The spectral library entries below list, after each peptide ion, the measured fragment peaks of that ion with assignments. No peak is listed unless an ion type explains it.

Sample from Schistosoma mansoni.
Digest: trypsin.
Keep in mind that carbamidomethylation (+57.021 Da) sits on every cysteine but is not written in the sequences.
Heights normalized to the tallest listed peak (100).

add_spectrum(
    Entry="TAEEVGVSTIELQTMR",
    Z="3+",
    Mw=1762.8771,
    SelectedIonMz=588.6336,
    mzs=[145.097, 157.097, 173.092, 175.119, 187.144, 197.129, 201.087, 215.139, 243.134, 259.092, 302.135, 306.160, 330.131, 340.151, 358.162, 371.192, 407.207, 431.179, 517.257, 518.242, 530.246, 535.266, 569.256, 648.350, 686.338, 755.357, 759.385, 777.393, 890.474, 991.523, 1078.552],
    intensities=[24, 3, 19, 17, 11, 5, 5, 11, 10, 8, 6, 7, 3, 2, 3, 2, 16, 7, 5, 6, 6, 39, 10, 55, 7, 2, 8, 100, 27, 9, 28],
    annotation=["a2+", "VG internal", "b2+", "y1+", "TI-CO internal", "TI-H2O internal", "AE internal", "TI internal", "IE internal", "EE internal", "b3+", "y2+", "AEE internal", "EEV-H2O internal", "EEV internal", "ELQ internal", "y3+", "b4+", "y4-H2O+", "y4-NH3+", "b5+", "y4+", "b6-H2O+", "y5+", "b7+", "b8-H2O+", "y6-H2O+", "y6+", "y7+", "y8+", "y9+"]
)
Reliability: 99%

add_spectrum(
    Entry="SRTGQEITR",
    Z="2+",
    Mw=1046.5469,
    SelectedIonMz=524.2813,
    mzs=[74.061, 86.097, 112.087, 158.093, 175.119, 227.114, 244.141, 259.141, 389.251, 530.267, 631.315, 646.347, 659.312, 703.375, 772.393, 804.422, 855.429, 1047.555],
    intensities=[4, 23, 4, 6, 42, 18, 4, 7, 13, 6, 8, 5, 35, 17, 10, 57, 8, 100],
    annotation=["imm. T", "imm. L/I", "imm. R-NH3", "y1-NH3+", "y1+", "b2-NH3+", "b2+", "y2-NH3+", "y3+", "b5+", "a6+", "y5+", "b6+", "y6+", "b7+", "y7+", "b8-H2O+", "precursor+"]
)
Reliability: 99%

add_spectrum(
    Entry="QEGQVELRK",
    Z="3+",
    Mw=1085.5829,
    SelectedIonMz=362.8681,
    mzs=[84.045, 84.081, 86.097, 101.071, 102.055, 129.102, 130.086, 147.113, 240.098, 241.083, 297.120, 303.215, 315.130, 381.224, 399.234, 416.298, 425.179, 527.330, 545.340, 644.410],
    intensities=[100, 90, 56, 15, 38, 68, 17, 22, 4, 8, 16, 5, 4, 3, 4, 29, 17, 11, 43, 28],
    annotation=["imm. E-H2O", "imm. K-NH3", "imm. L/I", "a1+", "imm. E", "y1-H2O+", "y1-NH3+", "y1+", "b2-H2O+", "b2-NH3+", "b3-H2O+", "y2+", "b3+", "ELR-H2O internal", "ELR internal", "y3+", "b4-H2O+", "y4-H2O+", "y4+", "y5+"]
)
Reliability: 99%